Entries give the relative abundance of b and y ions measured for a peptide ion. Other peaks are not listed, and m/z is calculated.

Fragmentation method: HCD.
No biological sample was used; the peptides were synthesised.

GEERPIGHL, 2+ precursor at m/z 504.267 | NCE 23
BEGIN PEAKS
132.102;3 = y1+
187.071;3 = b2+
269.161;10 = y2+
326.182;9 = y3+
346.714;5 = y6++
411.235;39 = y7++
438.720;100 = b8++
472.215;6 = b4+
475.756;3 = y8++
536.319;7 = y5+
682.352;13 = b6+
692.420;2 = y6+
739.373;20 = b7+
821.463;5 = y7+
876.432;6 = b8+
END PEAKS

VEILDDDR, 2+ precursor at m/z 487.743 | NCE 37
BEGIN PEAKS
175.119;56 = y1+
229.118;99 = b2+
290.146;100 = y2+
317.146;2 = y5++
342.202;7 = b3+
405.173;48 = y3+
520.200;47 = y4+
633.284;81 = y5+
746.368;94 = y6+
875.411;28 = y7+
END PEAKS

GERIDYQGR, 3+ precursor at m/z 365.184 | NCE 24
BEGIN PEAKS
172.090;9 = b3++
175.119;9 = y1+
180.603;2 = y3++
187.071;7 = b2+
232.140;89 = y2+
262.135;7 = y4++
286.145;10 = b5++
343.172;84 = b3+
360.199;82 = y3+
367.677;7 = b6++
376.190;2 = y6++
454.241;33 = y7++
456.257;12 = b4+
518.762;6 = y8++
523.262;34 = y4+
571.283;100 = b5+
638.289;10 = y5+
734.347;20 = b6+
751.373;10 = y6+
END PEAKS

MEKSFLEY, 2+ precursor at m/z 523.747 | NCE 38
BEGIN PEAKS
182.081;100 = y1+
261.090;13 = b2+
311.124;3 = y2+
389.185;7 = b3+
476.217;9 = b4+
623.286;10 = b5+
736.370;10 = b6+
786.403;7 = y6+
865.412;2 = b7+
915.446;2 = y7+
END PEAKS

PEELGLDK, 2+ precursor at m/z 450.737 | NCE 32
BEGIN PEAKS
147.113;40 = y1+
227.103;65 = b2+
262.140;65 = y2+
356.145;49 = b3+
375.224;17 = y3+
432.245;62 = y4+
469.229;13 = b4+
526.251;10 = b5+
545.329;49 = y5+
639.335;6 = b6+
674.372;67 = y6+
754.362;6 = b7+
803.415;100 = y7+
END PEAKS

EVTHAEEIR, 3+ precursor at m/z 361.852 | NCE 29
BEGIN PEAKS
175.119;29 = y1+
288.203;66 = y2+
377.696;84 = y6++
417.246;39 = y3+
428.220;77 = y7++
477.754;4 = y8++
546.288;24 = y4+
617.325;100 = y5+
754.384;4 = y6+
END PEAKS

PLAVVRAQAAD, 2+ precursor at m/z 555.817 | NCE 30
BEGIN PEAKS
134.045;3 = y1+
205.082;6 = y2+
211.144;42 = b2+
276.119;2 = y3+
282.181;28 = b3+
381.250;9 = b4+
418.261;9 = b8++
453.780;20 = b9++
480.318;2 = b5+
489.298;14 = b10++
631.316;8 = y6+
636.419;3 = b6+
707.456;2 = b7+
730.384;26 = y7+
829.453;25 = y8+
835.515;7 = b8+
900.490;100 = y9+
906.552;6 = b9+
977.589;2 = b10+
1013.574;28 = y10+
END PEAKS